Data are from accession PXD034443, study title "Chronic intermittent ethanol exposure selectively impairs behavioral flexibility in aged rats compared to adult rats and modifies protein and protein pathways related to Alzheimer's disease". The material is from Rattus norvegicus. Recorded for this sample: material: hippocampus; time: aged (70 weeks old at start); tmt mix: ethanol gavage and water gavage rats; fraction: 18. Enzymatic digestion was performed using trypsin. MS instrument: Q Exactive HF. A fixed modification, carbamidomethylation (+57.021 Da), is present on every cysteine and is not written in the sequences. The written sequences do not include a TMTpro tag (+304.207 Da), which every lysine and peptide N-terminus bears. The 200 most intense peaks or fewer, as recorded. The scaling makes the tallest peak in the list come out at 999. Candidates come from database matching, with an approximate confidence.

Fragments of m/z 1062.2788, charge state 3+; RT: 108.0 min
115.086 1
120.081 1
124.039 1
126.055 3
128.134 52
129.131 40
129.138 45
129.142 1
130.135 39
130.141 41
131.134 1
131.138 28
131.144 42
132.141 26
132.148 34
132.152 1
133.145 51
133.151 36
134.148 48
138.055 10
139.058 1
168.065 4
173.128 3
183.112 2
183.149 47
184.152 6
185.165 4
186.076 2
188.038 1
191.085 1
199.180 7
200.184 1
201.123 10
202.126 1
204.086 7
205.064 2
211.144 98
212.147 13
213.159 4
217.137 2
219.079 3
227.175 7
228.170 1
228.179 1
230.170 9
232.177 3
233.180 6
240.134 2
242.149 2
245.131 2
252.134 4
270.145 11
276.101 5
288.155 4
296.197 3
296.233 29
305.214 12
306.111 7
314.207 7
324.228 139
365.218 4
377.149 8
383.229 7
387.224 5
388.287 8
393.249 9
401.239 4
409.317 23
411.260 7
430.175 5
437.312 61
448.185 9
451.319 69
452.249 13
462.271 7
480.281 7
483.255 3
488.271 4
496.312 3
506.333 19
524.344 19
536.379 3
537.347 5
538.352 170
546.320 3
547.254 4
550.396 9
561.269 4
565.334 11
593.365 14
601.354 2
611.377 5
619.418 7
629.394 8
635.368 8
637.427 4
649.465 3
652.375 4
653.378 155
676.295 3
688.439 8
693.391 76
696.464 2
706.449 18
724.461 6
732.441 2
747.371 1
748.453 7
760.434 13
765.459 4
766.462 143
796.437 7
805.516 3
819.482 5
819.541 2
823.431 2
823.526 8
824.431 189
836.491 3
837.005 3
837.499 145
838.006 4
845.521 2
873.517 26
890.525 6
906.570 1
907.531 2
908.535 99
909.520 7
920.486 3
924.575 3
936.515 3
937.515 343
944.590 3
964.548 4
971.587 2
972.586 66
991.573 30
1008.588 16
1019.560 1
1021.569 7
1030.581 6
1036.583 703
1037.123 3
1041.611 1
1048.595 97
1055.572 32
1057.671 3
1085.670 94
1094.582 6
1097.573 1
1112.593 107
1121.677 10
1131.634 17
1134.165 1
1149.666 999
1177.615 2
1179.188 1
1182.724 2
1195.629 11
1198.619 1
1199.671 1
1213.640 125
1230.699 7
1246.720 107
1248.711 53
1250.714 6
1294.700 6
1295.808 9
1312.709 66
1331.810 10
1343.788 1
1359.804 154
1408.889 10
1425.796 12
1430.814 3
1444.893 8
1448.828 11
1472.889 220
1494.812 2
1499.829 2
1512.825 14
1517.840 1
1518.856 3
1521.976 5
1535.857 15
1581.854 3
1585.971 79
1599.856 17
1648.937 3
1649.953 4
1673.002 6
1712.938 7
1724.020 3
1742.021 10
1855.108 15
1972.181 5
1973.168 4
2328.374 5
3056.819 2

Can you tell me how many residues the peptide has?
24 residues.

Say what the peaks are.
451.319 y1, 538.352 y2, 653.378 y3, 766.462 y4, 837.499 y5, 908.535 y6, 1055.572 y7, 1112.593 y8, 1213.640 y9, 1312.709 y10, 1425.796 y11, 1512.825 y12, 1599.856 y13, 1712.938 y14, 452.249 b1, 565.334 b2, 693.391 b3, 824.431 b4, 937.515 b5, 1036.583 b6, 1149.666 b7, 1246.720 b8, 1359.804 b9, 1472.889 b10, 1585.971 b11, 1673.002 b12, 1972.181 b15, 635.368 y3-H2O, 748.453 y4-H2O, 819.482 y5-H2O, 890.525 y6-H2O, 991.573 y7-CH4SO, 1048.595 y8-CH4SO, 1094.582 y8-H2O, 1195.629 y9-H2O, 1248.711 y10-CH4SO, 1294.700 y10-H2O, 1448.828 y12-CH4SO, 1494.812 y12-H2O, 1535.857 y13-CH4SO, 1581.854 y13-H2O, 1648.937 y14-CH4SO, 629.394 b3-CH4SO, 760.434 b4-CH4SO, 873.517 b5-CH4SO, 920.486 b5-NH3, 972.586 b6-CH4SO, 1019.560 b6-NH3, 1085.670 b7-CH4SO, 1182.724 b8-CH4SO, 1295.808 b9-CH4SO, 1408.889 b10-CH4SO, 1521.976 b11-CH4SO, 1742.021 b13-H2O, 1855.108 b14-H2O, 796.437 a4, 909.520 a5, 1008.588 a6, 1121.677 a7, 1331.810 a9, 1444.893 a10, 173.128 int(IS-CO), 183.112 int(IS-H2O), 183.149 int(LP-CO), 185.165 int(LV-CO), 191.085 int(M[+15.9949]A-CO), 199.180 int(LI-CO), 201.123 int(IS), 205.064 int(GM[+15.9949]), 211.144 int(LP), 213.159 int(LV), 217.137 int(ML-CO), 219.079 int(M[+15.9949]A), 227.175 int(LI), 242.149 int(LQ), 245.131 int(ML), 270.145 int(ISS-H2O), 276.101 int(GM[+15.9949]A), 288.155 int(ISS), 296.197 int(IIS-H2O), 306.111 int(TGM[+15.9949]), 314.207 int(IIS), 324.228 int(LPL), 377.149 int(TGM[+15.9949]A), 387.224 int(SSLV), 401.239 int(IISS), 437.312 int(LPLI), 524.344 int(PLIIS), 611.377 int(PLIISS), 305.214 whole tag, 128.134 reporter, 129.131 reporter, 129.138 reporter, 129.142 reporter, 130.135 reporter, 130.141 reporter, 131.134 reporter, 131.138 reporter, 131.144 reporter, 132.141 reporter, 132.148 reporter, 132.152 reporter, 133.145 reporter, 133.151 reporter, 134.148 reporter, 184.152 int(LP-CO) isotope, 200.184 int(LI-CO) isotope, 202.126 int(IS) isotope, 212.147 int(LP) isotope, 228.179 int(LI) isotope, 1649.953 y14-CH4SO isotope

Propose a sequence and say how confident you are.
{"M[+15.9949]LQMLVLPLIISSLVTGM[+15.9949]AALDSK": "almost certain"}

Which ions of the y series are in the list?
y1, y2, y3, y4, y5, y6, y7, y8, y9, y10, y11, y12, y13 and y14.